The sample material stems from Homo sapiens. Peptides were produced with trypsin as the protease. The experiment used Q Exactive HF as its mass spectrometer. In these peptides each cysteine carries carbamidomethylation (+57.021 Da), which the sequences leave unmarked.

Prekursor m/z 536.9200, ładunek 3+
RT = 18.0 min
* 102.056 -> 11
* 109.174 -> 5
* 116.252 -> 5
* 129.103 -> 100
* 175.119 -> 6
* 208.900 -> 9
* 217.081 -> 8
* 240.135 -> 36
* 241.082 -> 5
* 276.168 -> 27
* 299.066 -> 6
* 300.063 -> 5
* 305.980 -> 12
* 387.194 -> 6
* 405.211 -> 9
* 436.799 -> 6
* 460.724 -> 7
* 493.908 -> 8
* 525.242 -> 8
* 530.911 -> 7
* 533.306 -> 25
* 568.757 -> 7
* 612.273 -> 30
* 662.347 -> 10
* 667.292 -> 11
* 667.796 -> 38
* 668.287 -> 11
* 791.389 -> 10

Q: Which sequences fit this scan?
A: EKQSSEEEEKETR [strong]

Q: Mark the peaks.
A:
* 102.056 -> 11 a1
* 109.174 -> 5 none
* 116.252 -> 5 none
* 129.103 -> 100 none
* 175.119 -> 6 y1
* 208.900 -> 9 none
* 217.081 -> 8 internal SE
* 240.135 -> 36 b2-H2O
* 241.082 -> 5 none
* 276.168 -> 27 y2
* 299.066 -> 6 none
* 300.063 -> 5 none
* 305.980 -> 12 none
* 387.194 -> 6 y3-H2O
* 405.211 -> 9 y3
* 436.799 -> 6 none
* 460.724 -> 7 y7++
* 493.908 -> 8 none
* 525.242 -> 8 y8++
* 530.911 -> 7 precursor-H2O+++
* 533.306 -> 25 y4
* 568.757 -> 7 y9++
* 612.273 -> 30 y10++
* 662.347 -> 10 y5
* 667.292 -> 11 b11++
* 667.796 -> 38 y11-NH3++
* 668.287 -> 11 none
* 791.389 -> 10 y6

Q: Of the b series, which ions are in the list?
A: b11.

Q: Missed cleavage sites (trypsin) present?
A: Uncut after K2 and K10; total 2.

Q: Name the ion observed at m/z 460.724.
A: m/z 460.724 is y7++: the last 7 residues (EEEKETR), charge 2+.